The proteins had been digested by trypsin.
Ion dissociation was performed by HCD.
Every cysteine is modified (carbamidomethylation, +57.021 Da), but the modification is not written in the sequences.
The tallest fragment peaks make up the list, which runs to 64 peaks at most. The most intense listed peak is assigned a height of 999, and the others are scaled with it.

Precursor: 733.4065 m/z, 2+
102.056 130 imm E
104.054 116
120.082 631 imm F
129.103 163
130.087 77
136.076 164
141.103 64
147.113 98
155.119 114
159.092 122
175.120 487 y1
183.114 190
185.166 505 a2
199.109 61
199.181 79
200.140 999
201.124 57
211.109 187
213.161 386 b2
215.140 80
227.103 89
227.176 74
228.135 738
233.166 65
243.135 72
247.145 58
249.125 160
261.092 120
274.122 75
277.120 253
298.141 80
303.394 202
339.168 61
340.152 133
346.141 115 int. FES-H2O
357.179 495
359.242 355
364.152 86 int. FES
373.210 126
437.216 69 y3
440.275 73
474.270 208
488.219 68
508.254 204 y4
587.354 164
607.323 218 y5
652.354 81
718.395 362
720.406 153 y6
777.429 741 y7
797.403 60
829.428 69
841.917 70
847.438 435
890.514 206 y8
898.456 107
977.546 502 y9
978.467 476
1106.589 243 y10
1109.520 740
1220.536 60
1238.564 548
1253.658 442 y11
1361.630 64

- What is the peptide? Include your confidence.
  #1 LVFESLGLVAFDR (very high)